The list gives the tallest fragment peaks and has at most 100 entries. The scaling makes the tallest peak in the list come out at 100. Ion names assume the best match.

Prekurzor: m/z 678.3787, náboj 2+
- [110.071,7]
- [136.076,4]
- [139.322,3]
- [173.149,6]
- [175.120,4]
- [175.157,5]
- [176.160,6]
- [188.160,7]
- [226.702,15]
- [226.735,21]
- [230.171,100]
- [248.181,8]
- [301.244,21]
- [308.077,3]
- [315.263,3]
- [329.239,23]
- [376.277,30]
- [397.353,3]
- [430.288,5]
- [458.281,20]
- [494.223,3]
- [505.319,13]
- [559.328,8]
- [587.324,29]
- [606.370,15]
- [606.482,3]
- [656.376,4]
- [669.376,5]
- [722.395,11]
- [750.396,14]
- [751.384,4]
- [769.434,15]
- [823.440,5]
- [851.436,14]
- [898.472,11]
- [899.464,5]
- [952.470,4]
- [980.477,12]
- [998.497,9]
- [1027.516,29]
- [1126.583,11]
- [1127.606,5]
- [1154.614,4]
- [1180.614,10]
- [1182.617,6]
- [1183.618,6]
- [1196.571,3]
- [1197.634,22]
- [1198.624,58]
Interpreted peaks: 136.076 imm Y | 230.171 tag ion | 301.244 a1 | 329.239 b1 | 376.277 y1 | 430.288 a2 | 458.281 b2 | 505.319 y2 | 559.328 a3 | 587.324 b3 | 606.370 y3 | 669.376 precursor-H2O^2 | 722.395 a4 | 750.396 b4 | 769.434 y4 | 823.440 a5 | 851.436 b5 | 898.472 y5 | 899.464 y5 isotope | 980.477 b6 | 1027.516 y6
Top candidate: [+229.1629]-VEEYTEK[+229.1629]
Confidence: 90%
Calculated mass: 1354.7386 Da
Error: +3.1 ppm
Bonds covered: 6 of 6
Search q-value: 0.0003

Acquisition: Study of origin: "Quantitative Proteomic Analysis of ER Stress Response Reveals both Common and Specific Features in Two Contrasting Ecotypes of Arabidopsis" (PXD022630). The sample material stems from Arabidopsis thaliana. Conditions of this sample: material: whole seedlings. The proteins had been digested by trypsin. Note that the data were acquired on Q Exactive with HCD fragmentation.